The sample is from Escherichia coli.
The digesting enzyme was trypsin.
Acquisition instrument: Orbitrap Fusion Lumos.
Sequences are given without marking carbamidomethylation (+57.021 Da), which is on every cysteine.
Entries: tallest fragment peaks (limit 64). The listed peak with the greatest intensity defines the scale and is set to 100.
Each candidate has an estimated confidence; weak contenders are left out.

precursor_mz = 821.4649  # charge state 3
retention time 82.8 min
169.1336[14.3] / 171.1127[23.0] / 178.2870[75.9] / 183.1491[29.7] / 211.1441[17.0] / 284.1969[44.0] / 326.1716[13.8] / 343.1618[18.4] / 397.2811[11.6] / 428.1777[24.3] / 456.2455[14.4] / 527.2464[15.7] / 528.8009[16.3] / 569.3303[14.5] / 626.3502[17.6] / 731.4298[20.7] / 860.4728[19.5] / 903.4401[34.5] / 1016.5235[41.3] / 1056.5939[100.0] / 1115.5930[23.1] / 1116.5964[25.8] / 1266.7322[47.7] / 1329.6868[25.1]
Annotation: 731.43 y7; 860.47 y8; 1056.59 y10; 528.80 y10²⁺; 1266.73 y12; 171.11 b2; 284.20 b3; 397.28 b4; 626.35 b7; 183.15 PL-CO internal; 211.14 PL internal; 326.17 PVE internal; 343.16 LGGD internal
Likeliest peptide: AVLLGGDILDTQPLPVELAETLGK
Probability correct: 0.90
PTMs: none
Monoisotopic mass: 2461.3680 Da
Error: +2.0 ppm
Cleavages seen: 8 of 23
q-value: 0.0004
Protein's organism: Escherichia coli
Precursor neutral mass: 2461.373 Da
Stretches of unproven order: A1-V2, G5-D7, I8-Q12, P13-L14, P15-V16, L18-K24